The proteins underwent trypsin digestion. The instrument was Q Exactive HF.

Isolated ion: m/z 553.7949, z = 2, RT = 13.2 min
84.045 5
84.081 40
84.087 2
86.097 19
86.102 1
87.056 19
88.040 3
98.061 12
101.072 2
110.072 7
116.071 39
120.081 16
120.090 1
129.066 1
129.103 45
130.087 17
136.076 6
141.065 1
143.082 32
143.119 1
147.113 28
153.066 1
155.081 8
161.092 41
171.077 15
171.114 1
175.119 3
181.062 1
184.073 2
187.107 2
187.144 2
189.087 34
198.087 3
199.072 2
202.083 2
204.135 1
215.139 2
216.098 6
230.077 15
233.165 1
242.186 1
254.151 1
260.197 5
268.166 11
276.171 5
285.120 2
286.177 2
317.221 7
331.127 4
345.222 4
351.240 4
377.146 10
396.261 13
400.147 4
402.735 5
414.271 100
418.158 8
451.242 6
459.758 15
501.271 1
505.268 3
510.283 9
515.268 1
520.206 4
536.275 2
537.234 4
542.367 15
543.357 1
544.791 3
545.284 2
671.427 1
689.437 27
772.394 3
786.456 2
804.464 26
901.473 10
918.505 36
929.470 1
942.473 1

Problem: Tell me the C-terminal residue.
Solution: It is lysine (K).

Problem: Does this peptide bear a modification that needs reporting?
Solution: No, none to report.

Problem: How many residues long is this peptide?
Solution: Residues: 10.

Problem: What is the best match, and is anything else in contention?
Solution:
1. STNDFKPGLK - 99%

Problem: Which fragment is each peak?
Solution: 84.081 -> K-NH3 immonium, 86.097 -> L/I immonium, 87.056 -> N immonium, 88.040 -> D immonium, 120.081 -> F immonium, 129.103 -> y1-H2O, 130.087 -> y1-NH3, 143.119 -> int GL-CO, 147.113 -> y1, 155.081 -> int PG, 161.092 -> a2, 171.077 -> b2-H2O, 171.114 -> int GL, 189.087 -> b2, 198.087 -> int TN-H2O, 202.083 -> int ND-CO, 216.098 -> int TN, 230.077 -> int ND, 242.186 -> y2-H2O, 260.197 -> y2, 268.166 -> int PGL, 276.171 -> int FK, 285.120 -> b3-H2O, 317.221 -> y3, 331.127 -> int TND, 345.222 -> y6 2+, 377.146 -> int NDF, 396.261 -> y4-H2O, 400.147 -> b4-H2O, 402.735 -> y7 2+, 414.271 -> y4, 418.158 -> b4, 451.242 -> y8-NH3 2+, 459.758 -> y8 2+, 501.271 -> y9-H2O 2+, 510.283 -> y9 2+, 542.367 -> y5, 544.791 -> p-H2O 2+, 545.284 -> p-NH3 2+, 689.437 -> y6, 786.456 -> y7-H2O, 804.464 -> y7, 901.473 -> y8-NH3, 918.505 -> y8, 942.473 -> b9-H2O

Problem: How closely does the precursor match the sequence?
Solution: Error -1.4 ppm vs. calculated m/z 553.7957.

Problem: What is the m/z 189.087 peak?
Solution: Ion b2 is the peak at m/z 189.087: the first 2 residues (ST), charge 1+.